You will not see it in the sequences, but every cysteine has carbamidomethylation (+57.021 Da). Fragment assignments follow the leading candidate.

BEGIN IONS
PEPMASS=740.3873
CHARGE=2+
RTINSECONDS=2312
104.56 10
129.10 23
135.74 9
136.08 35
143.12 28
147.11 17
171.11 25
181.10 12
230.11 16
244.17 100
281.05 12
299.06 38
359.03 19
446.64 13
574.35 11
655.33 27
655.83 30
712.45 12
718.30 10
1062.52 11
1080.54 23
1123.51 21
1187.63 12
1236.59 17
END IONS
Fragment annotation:
  147.11 y1
  244.17 y2
  1080.54 y9
  655.33 y11++
  171.11 b2
  1123.51 b10
  1236.59 b11
  129.10 y1-H2O
  1062.52 y9-H2O
  143.12 a2
  230.11 internal-TQ
  136.08 Y immonium
  655.83 y11++ M+1
Rank 1: AVTQSESKYEIPK
Posterior probability: 90%
Modifications: none
Elemental formula: C65H106N16O23
Calculated monoisotopic mass: 1478.7617 Da
Precursor error: -1.1 ppm
Bonds covered: 5 of 12
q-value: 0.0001
Organism: Bacillus atrophaeus
Observed mass: 1478.760 Da
Order not shown by the fragments: A1-V2, T3-Q4, S5-E10

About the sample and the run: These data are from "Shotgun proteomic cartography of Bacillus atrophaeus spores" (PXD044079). Taxon: Bacillus atrophaeus ATCC 9372. Sample details: strain: ATCC 9372; material: spores; extract: SDS-PAGE single band, trypsin digest. Protease: trypsin. Which instrument? Q Exactive HF.